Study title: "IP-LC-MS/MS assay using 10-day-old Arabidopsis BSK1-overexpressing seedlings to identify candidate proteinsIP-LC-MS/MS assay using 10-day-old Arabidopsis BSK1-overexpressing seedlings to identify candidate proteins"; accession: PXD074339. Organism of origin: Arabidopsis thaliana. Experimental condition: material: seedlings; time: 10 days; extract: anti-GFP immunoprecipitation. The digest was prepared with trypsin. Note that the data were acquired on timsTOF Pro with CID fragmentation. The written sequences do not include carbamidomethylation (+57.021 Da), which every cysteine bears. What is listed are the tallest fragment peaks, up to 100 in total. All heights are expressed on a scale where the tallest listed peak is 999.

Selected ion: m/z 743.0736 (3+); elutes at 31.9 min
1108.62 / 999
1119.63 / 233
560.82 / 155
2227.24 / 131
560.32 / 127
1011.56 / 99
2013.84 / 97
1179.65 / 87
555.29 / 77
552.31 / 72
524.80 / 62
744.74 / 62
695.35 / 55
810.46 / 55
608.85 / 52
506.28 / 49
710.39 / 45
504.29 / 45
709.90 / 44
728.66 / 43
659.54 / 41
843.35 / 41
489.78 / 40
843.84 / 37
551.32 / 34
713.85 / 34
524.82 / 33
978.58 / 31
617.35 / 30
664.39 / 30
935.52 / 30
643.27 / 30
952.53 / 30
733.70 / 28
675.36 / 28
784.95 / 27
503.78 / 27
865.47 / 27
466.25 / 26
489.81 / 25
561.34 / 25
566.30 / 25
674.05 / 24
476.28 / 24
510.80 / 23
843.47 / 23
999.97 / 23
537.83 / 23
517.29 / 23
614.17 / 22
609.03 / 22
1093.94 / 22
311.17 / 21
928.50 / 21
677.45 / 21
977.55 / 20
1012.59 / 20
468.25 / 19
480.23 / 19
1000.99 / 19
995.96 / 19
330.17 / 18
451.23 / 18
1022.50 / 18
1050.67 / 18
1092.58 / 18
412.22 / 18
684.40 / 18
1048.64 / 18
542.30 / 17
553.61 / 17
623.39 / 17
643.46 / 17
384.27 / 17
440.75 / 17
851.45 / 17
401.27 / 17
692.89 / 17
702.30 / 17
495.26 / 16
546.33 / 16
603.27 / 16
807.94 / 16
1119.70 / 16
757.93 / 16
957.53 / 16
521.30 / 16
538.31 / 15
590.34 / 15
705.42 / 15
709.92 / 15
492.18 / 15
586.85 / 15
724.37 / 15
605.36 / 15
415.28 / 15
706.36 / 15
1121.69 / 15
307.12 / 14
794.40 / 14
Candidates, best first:
#1 LAKGPGGDIPAAAPPAQTAEVPAK - uncertain
Assignments: [(495.26, "internal-PPAQT"), (524.80, "b12++"), (551.32, "b13-H2O++"), (560.32, "b13++"), (566.30, "internal-PPAQTA"), (608.85, "b14++"), (692.89, "b16++"), (757.93, "y16-NH3++"), (843.47, "y8+"), (977.55, "b11+"), (1011.56, "y10+"), (1108.62, "y11+"), (1119.63, "b13+"), (1179.65, "y12+"), (2227.24, "prec+")]